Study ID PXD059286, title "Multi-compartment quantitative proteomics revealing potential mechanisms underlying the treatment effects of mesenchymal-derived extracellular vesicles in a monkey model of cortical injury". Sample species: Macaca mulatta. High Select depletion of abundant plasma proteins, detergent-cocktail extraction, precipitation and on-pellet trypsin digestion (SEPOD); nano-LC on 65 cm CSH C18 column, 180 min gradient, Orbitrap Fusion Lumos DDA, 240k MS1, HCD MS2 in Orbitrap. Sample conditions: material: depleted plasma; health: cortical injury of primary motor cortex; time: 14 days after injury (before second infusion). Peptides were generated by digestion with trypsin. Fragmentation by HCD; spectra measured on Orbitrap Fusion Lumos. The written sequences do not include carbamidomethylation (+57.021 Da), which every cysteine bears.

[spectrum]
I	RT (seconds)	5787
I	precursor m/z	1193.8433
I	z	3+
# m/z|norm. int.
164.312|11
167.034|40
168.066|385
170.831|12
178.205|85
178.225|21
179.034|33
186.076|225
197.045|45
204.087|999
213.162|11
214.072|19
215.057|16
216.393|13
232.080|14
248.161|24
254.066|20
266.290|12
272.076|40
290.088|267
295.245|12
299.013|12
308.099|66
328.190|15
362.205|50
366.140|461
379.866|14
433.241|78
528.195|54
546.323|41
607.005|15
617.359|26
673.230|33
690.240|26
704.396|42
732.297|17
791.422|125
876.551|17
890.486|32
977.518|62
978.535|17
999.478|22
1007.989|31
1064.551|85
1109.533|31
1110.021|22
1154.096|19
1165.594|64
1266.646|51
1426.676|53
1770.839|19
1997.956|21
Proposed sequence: VIDFN[+1564.5397]CTTSSVSSALANTK
Confidence in the match: fairly confident
PTMs: an N-glycan of composition HexNAc3Hex4NeuGc1 on N5; Share of listed intensity explained: 84%; Order not shown by the fragments: V1-I2, F4-N5, T18-K19
Matched peaks: 248.16 = y2, 362.21 = y3, 433.24 = y4, 546.32 = y5, 617.36 = y6, 704.40 = y7, 791.42 = y8, 890.49 = y9, 977.52 = y10, 1064.55 = y11, 1165.59 = y12, 1266.65 = y13, 1426.68 = y14, 213.16 = b2, 328.19 = b3, 732.30 = b6-NH3, 168.07 = ox HexNAc-2H2O, 186.08 = ox HexNAc-H2O, 204.09 = ox HexNAc, 290.09 = ox NeuGc-H2O, 308.10 = ox NeuGc, 366.14 = ox HexHexNAc, 528.20 = ox Hex2HexNAc, 1007.99 = Y0++, 1109.53 = Y1++